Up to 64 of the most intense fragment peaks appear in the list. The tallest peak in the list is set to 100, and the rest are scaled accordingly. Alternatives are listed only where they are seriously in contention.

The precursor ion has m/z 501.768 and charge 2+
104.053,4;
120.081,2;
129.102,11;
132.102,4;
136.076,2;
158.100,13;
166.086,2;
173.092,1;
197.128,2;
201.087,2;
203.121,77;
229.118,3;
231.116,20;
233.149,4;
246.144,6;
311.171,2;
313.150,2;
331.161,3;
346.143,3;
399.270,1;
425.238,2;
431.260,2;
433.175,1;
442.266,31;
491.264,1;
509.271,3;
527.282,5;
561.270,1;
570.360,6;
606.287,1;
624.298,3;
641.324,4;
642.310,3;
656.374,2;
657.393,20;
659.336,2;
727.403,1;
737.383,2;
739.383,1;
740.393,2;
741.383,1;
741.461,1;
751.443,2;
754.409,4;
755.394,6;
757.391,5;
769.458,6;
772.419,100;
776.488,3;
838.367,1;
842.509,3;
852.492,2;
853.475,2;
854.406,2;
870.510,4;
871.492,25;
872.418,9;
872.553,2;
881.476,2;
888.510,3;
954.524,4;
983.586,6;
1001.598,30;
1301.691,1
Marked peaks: 104.053 -> imm M, 132.102 -> y1, 197.128 -> int(PV), 203.121 -> a2, 229.118 -> y2-17, 231.116 -> b2, 246.144 -> y2, 311.171 -> int(PVN), 313.150 -> int(DSK-18), 331.161 -> int(DSK), 346.143 -> b3, 425.238 -> y4-17, 433.175 -> b4, 442.266 -> y4, 561.270 -> b5, 570.360 -> y5, 657.393 -> y6, 739.383 -> b7-18, 754.409 -> y7-18, 755.394 -> y7-17, 757.391 -> b7, 772.419 -> y7, 853.475 -> y8-18, 854.406 -> b8-17, 871.492 -> y8
Likeliest peptide: MVDSKPVNL (99%)
Formula: C43H75N11O14S
Theoretical neutral mass: 1001.5216 Da
Bond coverage: 7 of 8
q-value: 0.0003
Source protein: Ras-related C3 botulinum toxin substrate 2 (RAC2, P15153)
Taxon: Homo sapiens
Measured neutral mass: 1001.521 Da
Residues whose order the peaks leave open: P6-V7

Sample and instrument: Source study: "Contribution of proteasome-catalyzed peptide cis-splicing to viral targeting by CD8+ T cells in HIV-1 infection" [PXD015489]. Sampled organism(s): Homo sapiens. Sample conditions: strain: C8166; material: T cell line cells; treatment: uninfected; extract: HLA class I-bound peptides (W6/32 immunoprecipitation). Which protease was used? None; the peptides were measured undigested. Instrument of acquisition: Orbitrap Fusion Lumos.